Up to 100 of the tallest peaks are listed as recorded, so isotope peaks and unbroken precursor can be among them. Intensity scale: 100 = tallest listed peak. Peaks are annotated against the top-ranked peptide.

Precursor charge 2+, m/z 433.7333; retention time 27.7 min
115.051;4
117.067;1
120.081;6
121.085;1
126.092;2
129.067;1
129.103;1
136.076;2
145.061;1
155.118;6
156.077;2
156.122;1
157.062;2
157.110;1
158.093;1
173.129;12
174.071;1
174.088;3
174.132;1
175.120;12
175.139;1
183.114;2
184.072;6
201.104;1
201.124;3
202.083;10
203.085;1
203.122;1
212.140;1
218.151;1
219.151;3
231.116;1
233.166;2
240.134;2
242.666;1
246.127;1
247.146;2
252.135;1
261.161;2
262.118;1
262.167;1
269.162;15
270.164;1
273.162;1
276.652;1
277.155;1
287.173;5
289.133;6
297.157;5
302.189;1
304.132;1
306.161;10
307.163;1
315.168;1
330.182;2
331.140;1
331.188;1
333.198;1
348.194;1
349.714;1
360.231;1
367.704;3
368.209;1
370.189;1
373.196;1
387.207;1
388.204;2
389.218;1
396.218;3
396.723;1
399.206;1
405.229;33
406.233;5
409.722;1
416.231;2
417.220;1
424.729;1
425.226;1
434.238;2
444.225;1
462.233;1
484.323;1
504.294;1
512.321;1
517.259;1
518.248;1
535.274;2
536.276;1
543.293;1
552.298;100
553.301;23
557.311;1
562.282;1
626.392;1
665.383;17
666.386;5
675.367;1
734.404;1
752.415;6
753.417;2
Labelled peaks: b2 115.051, int(GS-CO) 117.067, imm. F 120.081, imm. F iso1 121.085, int(GS) 145.061, y1-H2O 157.110, y1-NH3 158.093, int(SL-CO) 173.129, a3 174.088, int(SL-CO) iso1 174.132, y1 175.120, int(SL-H2O) 183.114, b3-H2O 184.072, int(SL) 201.124, b3 202.083, b3 iso1 203.085, int(VM-CO) 203.122, int(FV-CO) 219.151, int(VM) 231.116, int(LF-CO) 233.166, int(FV) 247.146, int(LF) 261.161, int(LF) iso1 262.167, y4^2+ 276.652, y4^2+ iso1 277.155, a4 287.173, y2-NH3 289.133, b4-H2O 297.157, y2 306.161, y2 iso1 307.163, b4 315.168, int(SLF-H2O) 330.182, int(SLF-H2O) iso1 331.188, y5^2+ 333.198, int(SLF) 348.194, int(LFV) 360.231, y6-H2O^2+ 367.704, y6-H2O^2+ iso1 368.209, y3-NH3 388.204, y7-H2O^2+ 396.218, y7-H2O^2+ iso1 396.723, y3 405.229, y3 iso1 406.233, p-H2O^2+ 424.729, a5 434.238, b5-H2O 444.225, b5 462.233, y4-NH3 535.274, y4-NH3 iso1 536.276, b6-H2O 543.293, y4 552.298, y4 iso1 553.301, y5 665.383, y5 iso1 666.386, y6-H2O 734.404, y6 752.415, y6 iso1 753.417
Matches: {"GGSLFVMR": "firm, 99%"}
Formula: C38H63N11O10S
Cleavages seen: 6 of 7
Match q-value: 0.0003
From protein: CO-methylating acetyl-CoA synthase corrinoid iron-sulfur protein small subunit /acetyl-CoA decarbonylase/synthase delta subunit (SAMN02745219_00977, A0A1M6DMW6)
Residues: 288-295
Observed mass: 865.452 Da

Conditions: Organism(s): Desulfofundulus sp. TPOSR. Conditions of this sample: strain: TPOSR (DSM 110707); genome: GCF_011393055.1; material: cells; treatment: lactate (20 mM) as electron donor; time: mid-exponential phase. Digestion was done with trypsin. The peptide ions were fragmented by HCD; the mass spectrometer was Orbitrap Exploris 480.